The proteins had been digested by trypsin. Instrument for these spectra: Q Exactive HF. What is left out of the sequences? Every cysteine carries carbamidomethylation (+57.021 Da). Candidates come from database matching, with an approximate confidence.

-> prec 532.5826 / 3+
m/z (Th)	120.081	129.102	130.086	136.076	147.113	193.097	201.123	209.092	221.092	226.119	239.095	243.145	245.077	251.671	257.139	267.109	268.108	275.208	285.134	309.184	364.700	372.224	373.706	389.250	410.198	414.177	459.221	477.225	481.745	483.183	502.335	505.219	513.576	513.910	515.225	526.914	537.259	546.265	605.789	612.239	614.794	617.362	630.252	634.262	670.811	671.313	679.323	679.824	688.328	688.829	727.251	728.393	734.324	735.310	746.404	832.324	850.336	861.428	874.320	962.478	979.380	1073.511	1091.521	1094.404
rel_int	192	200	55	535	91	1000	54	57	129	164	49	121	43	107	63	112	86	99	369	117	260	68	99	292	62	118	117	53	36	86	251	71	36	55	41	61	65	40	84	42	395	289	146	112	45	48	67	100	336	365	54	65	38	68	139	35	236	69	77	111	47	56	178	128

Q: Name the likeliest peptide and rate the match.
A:
1) GYFHETDEDINKK	very strong

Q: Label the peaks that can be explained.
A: 120.08 F immonium, 129.10 y1-18, 130.09 y1-17, 136.08 Y immonium, 147.11 y1, 193.10 a2, 221.09 b2, 243.15 int. NK, 245.08 int. DE, 251.67 y4(2+), 257.14 int. FH-28, 267.11 int. HE, 275.21 y2, 285.13 int. FH, 309.18 y5(2+), 364.70 y6-18(2+), 372.22 y3-17, 373.71 y6(2+), 389.25 y3, 410.20 y10(3+), 414.18 int. FHE, 459.22 y11(3+), 477.23 a4, 481.75 y8(2+), 483.18 int. HETD, 502.34 y4, 505.22 b4, 513.58 y12(3+), 513.91 y12(3+) isotope, 515.23 int. FHET, 537.26 y9-18(2+), 546.27 y9(2+), 605.79 y10-18(2+), 614.79 y10(2+), 617.36 y5, 634.26 b5, 679.32 y11-18(2+), 679.82 y11-18(2+) isotope, 688.33 y11(2+), 688.83 y11(2+) isotope, 728.39 y6-18, 735.31 b6, 746.40 y6, 832.32 b7-18, 850.34 b7, 861.43 y7, 962.48 y8, 979.38 b8, 1073.51 y9-18, 1091.52 y9, 1094.40 b9